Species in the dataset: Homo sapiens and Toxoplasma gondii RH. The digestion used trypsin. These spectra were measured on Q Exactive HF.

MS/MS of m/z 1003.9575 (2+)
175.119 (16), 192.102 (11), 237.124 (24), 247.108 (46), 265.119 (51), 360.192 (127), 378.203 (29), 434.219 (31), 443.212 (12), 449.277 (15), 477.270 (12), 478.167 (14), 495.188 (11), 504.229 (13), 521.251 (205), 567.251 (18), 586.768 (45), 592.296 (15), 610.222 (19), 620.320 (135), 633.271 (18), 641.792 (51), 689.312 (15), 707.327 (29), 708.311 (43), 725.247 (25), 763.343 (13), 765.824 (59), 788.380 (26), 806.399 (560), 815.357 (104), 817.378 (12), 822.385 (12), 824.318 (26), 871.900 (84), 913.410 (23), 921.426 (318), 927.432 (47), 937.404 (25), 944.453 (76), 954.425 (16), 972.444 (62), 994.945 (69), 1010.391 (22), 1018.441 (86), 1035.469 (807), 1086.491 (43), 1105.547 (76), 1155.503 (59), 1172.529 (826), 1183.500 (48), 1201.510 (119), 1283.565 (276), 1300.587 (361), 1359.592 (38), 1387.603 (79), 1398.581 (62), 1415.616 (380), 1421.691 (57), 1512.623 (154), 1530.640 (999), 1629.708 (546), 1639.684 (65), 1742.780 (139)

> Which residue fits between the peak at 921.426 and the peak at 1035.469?
The distance between the peaks is 114.043, which fits the residue mass of asparagine (N), 114.043.

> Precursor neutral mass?
Neutral mass: 2005.900 Da; formula: (m/z − 1.00728) × 2.

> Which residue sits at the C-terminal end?
Arginine, symbol R.

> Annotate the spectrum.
{"y1+": 175.119, "y3+": 434.219, "y4+": 521.251, "y5+": 620.320, "y6+": 806.399, "y7+": 921.426, "y8+": 1035.469, "y9+": 1172.529, "y9++": 586.768, "y10+": 1300.587, "y11+": 1415.616, "y11++": 708.311, "y12+": 1530.640, "y12++": 765.824, "y13+": 1629.708, "y13++": 815.357, "y14+": 1742.780, "y14++": 871.900, "b2+": 265.119, "b3+": 378.203, "b4+": 477.270, "b5+": 592.296, "b6+": 707.327, "b8+": 972.444, "b9+": 1086.491, "b10+": 1201.510, "b11+": 1387.603, "y4-NH3+": 504.229, "y8-NH3+": 1018.441, "y9-NH3+": 1155.503, "y10-NH3+": 1283.565, "y10-H2O++": 641.792, "y11-NH3+": 1398.581, "y12-H2O+": 1512.623, "b2-H2O+": 247.108, "b3-H2O+": 360.192, "b6-H2O+": 689.312, "b7-H2O+": 817.378, "b8-H2O+": 954.425, "b10-H2O+": 1183.500, "a2+": 237.124, "a4+": 449.277, "a8+": 944.453, "a11+": 1359.592, "precursor-H2O++": 994.945, "internal IVDD": 443.212}

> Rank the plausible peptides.
YTIVDDQHNDWVSC[Carbamidomethyl]VR (99%)

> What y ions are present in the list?
y1, y3, y4, y5, y6, y7, y8, y9, y10, y11, y12, y13 and y14.

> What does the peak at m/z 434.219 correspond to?
At m/z 434.219 the ion is y3+, which denotes the last 3 residues (CVR), charge 1+.

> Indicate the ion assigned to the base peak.
You are looking at y12+ at m/z 1530.640, which corresponds to the last 12 residues (DDQHNDWVSCVR), charge 1+.

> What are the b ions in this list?
b2, b3, b4, b5, b6, b8, b9, b10 and b11.